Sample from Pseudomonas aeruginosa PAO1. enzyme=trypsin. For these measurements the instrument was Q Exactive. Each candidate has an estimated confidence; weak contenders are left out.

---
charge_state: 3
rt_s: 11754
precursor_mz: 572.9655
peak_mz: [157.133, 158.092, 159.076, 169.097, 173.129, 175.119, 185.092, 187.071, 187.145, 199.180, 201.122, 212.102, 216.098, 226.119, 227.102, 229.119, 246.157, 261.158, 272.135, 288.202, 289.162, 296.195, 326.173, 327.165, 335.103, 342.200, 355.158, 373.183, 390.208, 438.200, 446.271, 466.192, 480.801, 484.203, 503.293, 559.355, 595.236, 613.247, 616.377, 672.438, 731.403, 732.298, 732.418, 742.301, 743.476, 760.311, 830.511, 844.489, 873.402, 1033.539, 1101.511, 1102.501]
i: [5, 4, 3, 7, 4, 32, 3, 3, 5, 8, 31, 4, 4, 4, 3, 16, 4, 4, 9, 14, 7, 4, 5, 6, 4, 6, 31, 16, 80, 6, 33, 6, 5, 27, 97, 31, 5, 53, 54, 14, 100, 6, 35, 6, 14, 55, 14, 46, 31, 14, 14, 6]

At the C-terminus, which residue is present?
The residue is arginine (R).

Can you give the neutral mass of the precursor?
The expression (m/z − 1.00728) × 3 evaluates to 1715.875 Da.

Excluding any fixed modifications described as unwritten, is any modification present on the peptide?
No, there is none to report.

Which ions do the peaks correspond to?
175.119 [y1]; 289.162 [y2]; 390.208 [y3]; 503.293 [y4]; 616.377 [y5]; 731.403 [y6]; 844.489 [y7]; 169.097 [b2]; 226.119 [b3]; 355.158 [b4]; 484.203 [b5]; 613.247 [b6]; 760.311 [b7]; 873.402 [b8]; 1101.511 [b10]; 158.092 [y1-17]; 272.135 [y2-17]; 373.183 [y3-17]; 466.192 [b5-18]; 595.236 [b6-18]; 742.301 [b7-18]; 327.165 [a4]; 159.076 [internal GE-28]; 187.071 [internal GE]; 201.122 [internal LD-28]; 216.098 [internal TN]; 229.119 [internal LD]; 261.158 [internal FL]; 342.200 [internal LLD]

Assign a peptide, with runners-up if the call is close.
#1 PAGEEEFLLDLITNR, very strong